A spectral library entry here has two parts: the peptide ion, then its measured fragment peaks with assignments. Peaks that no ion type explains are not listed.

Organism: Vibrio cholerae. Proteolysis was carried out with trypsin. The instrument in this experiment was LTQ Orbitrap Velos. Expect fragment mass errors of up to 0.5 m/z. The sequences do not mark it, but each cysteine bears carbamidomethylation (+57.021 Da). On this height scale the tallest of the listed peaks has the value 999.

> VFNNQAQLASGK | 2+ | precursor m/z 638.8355
219.1:64 a2
291.0:193 y3
362.1:142 y4
475.1:220 b4 or y5
515.8:371 y10 2+
586.2:110 b5-NH3 or y6-NH3
589.2:160 y11 2+
603.3:267 y6 or b5
630.0:999 precursor-H2O 2+
674.3:349 y7
675.2:76 y7 isotope
802.2:137 b7 or y8
898.3:110 b8-NH3 or y9-H2O
915.4:82 b8
916.4:191 y9
917.5:81 y9 isotope
969.4:126 b9-NH3
986.4:112 b9
987.4:72 b9 isotope
1030.5:244 y10
1031.5:85 y10 isotope
Confidence: secure